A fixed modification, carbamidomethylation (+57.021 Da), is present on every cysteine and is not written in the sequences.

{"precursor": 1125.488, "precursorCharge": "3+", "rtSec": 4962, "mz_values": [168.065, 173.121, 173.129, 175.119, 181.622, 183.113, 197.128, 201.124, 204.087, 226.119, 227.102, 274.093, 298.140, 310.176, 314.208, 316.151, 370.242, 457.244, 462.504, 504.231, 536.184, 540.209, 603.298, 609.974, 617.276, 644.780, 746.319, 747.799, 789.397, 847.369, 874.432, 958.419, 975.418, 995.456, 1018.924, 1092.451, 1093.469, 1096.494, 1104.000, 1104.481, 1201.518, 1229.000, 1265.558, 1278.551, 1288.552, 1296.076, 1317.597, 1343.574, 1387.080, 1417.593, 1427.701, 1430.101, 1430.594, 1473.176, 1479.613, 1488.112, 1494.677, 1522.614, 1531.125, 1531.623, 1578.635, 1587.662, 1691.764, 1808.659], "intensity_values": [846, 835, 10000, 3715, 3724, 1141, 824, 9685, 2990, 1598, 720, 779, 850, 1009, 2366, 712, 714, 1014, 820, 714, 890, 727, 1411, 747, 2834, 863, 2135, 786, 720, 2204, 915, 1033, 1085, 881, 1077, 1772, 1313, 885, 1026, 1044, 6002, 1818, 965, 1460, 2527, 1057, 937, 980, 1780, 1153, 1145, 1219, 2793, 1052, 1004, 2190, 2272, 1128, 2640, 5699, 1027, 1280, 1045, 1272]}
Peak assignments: y2+ = 310.176, y3+ = 457.244, y4+ = 617.276, y5+ = 746.319, y6+ = 847.369, y7+ = 975.418, y9+ = 1201.518, y10+ = 1288.552, y10++ = 644.780, y11+ = 1417.593, y16++ = 1018.924, y17++ = 1092.451, y19++ = 1229.000, y20++ = 1278.551, y23++ = 1430.101, y25++ = 1531.125, y26++ = 1587.662, b2+ = 201.124, b3+ = 314.208, b6+ = 603.298, y25-NH3++ = 1522.614, b2-H2O+ = 183.113, a2+ = 173.129, int PE = 227.102, int LSD-H2O = 298.140, int LSD = 316.151, y23++ M+1 = 1430.594, y25++ M+1 = 1531.623
Best hit: SILSDSSEVCLFTKDDCESPEQTECFYK (confidence 99%)
Modified residues: only the fixed ones; Explained intensity: 60%; Backbone bonds with an ion: 17 of 27; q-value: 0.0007; Taxon: Cricetulus griseus; Observed mass: 3373.442 Da; Termini: one end was not made by the enzyme; Order not fixed by the main ion series: S1-I2, S4-D5, S7-E8, C10-L11, T13-C17, P20-E21, Y27-K28

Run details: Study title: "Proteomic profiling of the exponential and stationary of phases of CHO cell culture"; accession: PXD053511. The origin of the sample is Cricetulus griseus. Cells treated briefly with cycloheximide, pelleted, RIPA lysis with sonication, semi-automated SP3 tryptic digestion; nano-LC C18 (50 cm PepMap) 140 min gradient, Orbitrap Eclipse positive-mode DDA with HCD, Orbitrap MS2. Sample details: strain: CHO-K1GS (non-antibody producing); material: cell pellet; medium: CD FortiCHO with 4 mM L-glutamine; treatment: cycloheximide before harvest; dose: 100 µg/ml for 5 min; time: 96 h (exponential phase). Enzyme: trypsin. Acquisition details: instrument Orbitrap Eclipse, fragmentation HCD.